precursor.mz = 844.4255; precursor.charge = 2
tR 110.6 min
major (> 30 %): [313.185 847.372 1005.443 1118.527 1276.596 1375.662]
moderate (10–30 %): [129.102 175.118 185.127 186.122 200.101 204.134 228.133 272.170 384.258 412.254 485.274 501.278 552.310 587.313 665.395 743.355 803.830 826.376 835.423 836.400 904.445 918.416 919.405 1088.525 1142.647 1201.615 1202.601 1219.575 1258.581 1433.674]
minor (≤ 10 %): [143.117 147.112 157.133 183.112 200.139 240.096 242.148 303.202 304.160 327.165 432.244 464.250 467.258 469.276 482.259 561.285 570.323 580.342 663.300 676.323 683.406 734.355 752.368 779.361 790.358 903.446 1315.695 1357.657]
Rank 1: IAQVGTISAGNDEEVGK, 99%
PTMs: none
Formula: C70H118N20O28
Monoisotopic mass: 1686.8424 Da
Mass error: -3.6 ppm
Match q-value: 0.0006
Specificity: one end was not made by the enzyme
Residues the ladder does not order: I1-A2, N11-D12
Matched peaks: y1-H2O at 129.102 | y1 at 147.112 | a2 at 157.133 | b2 at 185.127 | y2-H2O at 186.122 | internal-AQ at 200.101 | internal-QV-CO at 200.139 | y2 at 204.134 | internal-QV at 228.133 | y3 at 303.202 | b3 at 313.185 | a4 at 384.258 | b4 at 412.254 | y4 at 432.244 | b5 at 469.276 | b6-H2O at 552.310 | y5 at 561.285 | b6 at 570.323 | b7-H2O at 665.395 | b7 at 683.406 | y15-H2O 2+ at 743.355 | y15 2+ at 752.368 | y7 at 790.358 | precursor-H2O 2+ at 835.423 | y8 at 847.372 | y9 at 918.416 | y10 at 1005.443 | y11 at 1118.527 | y12 at 1219.575 | y13-H2O at 1258.581 | y13 at 1276.596 | y14-H2O at 1357.657 | y14 at 1375.662

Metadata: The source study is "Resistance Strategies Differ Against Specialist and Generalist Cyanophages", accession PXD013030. Experimental condition: organism: Synechococcus; treatment: cyanophage infection. Proteolysis: trypsin. These are HCD spectra acquired on Q Exactive.